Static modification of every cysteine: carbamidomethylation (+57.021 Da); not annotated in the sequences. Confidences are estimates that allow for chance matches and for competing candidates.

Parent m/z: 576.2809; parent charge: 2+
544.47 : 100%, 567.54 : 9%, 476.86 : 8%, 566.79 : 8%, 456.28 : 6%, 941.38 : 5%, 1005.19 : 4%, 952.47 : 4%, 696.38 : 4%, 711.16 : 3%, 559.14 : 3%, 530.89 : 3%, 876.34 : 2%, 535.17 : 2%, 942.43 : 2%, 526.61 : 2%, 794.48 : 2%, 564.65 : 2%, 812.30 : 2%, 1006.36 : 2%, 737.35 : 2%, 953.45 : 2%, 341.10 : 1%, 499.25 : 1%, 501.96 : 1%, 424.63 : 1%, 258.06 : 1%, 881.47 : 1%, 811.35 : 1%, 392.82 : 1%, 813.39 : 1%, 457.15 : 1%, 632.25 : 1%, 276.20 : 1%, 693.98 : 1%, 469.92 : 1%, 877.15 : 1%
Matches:
  AIRDM[Oxidation]CLEK: probable, 90%
PTMs: oxidation on M5 | Theoretical neutral mass: 1150.5475 Da | Precursor mass error: -0.2 ppm | Bond coverage: 3 of 8 | Protein: U5 small nuclear ribonucleoprotein 200 kDa helicase (SNRNP200, O75643) | Protein positions: 737-745 | Order not shown by the fragments: A1-D4, M5-L7
Fragment assignments: 456.28: b4, 457.15: b4+i, 567.54: parent-H2O(2+), 696.38: y5, 876.34: b7, 877.15: b7+i, 1005.19: b8, 1006.36: b8+i

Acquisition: The origin of the sample is Homo sapiens. The study asks how the paralogous pseudokinases NRBP1 and NRBP2 regulate LINE1 retrotransposition. Endogenous NRBP1/2 was immunoprecipitated from MCF-7 cells with an antibody recognising both proteins and compared with a normal rabbit IgG control, in three replicates, to define the interactome. Recorded for this sample: strain: MCF-7; material: cells; extract: immunoprecipitate, in-gel trypsin digest. Proteolytic enzyme: trypsin. Fragments were measured at unit resolution, so match them within 0.5 m/z.